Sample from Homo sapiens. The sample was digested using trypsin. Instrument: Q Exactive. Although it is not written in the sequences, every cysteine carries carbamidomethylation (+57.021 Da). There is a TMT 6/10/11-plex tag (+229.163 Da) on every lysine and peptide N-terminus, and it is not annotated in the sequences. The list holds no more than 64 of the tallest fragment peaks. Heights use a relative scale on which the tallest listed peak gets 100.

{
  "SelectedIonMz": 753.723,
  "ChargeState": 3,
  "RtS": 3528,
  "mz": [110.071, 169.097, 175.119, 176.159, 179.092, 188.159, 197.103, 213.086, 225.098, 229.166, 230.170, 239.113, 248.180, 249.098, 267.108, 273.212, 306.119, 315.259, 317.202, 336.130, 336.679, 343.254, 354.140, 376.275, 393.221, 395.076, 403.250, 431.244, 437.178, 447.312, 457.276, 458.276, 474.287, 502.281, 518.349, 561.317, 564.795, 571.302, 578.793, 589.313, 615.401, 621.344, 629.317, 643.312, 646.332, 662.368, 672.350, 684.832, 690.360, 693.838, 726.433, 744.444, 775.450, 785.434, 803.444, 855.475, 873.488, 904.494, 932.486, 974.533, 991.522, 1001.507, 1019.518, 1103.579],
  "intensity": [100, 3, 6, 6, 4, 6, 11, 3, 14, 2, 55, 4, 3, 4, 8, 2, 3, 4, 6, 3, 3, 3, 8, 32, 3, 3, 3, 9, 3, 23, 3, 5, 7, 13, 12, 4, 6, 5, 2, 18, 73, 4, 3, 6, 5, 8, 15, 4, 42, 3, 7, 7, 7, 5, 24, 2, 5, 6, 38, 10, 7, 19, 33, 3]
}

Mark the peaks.
110.071 (H immonium); 615.401 (y4); 230.170 (whole tag); 690.360 (b5); 932.486 (b7); 1019.518 (b8); 376.275 (y1); 803.444 (b6); 447.312 (y2); 1001.507 (b8-H2O); 589.313 (b4); 672.350 (b5-H2O); 225.098 (int(SH)); 502.281 (b3); 518.349 (y3); 197.103 (int(SH-CO)); 974.533 (y7); 431.244 (b2); 267.108 (int(HE)); 354.140 (int(ESH)); 662.368 (a5); 474.287 (a3); 726.433 (y5-H2O); 744.444 (y5); 775.450 (a6); 991.522 (a8); 317.202 (b1); 904.494 (a7); 643.312 (b10++); 873.488 (y6); 571.302 (b4-H2O); 785.434 (b6-H2O); 684.832 (b11-H2O++); 239.113 (int(HE-CO)); 249.098 (int(HE-H2O)); 561.317 (a4); 336.130 (int(ESH-H2O)); 1103.579 (y8); 169.097 (int(PA)); 403.250 (a2); 693.838 (b11++); 855.475 (y6-H2O); 578.793 (b9++)

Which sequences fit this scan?
SNASTLESHETEEPAAK, near certain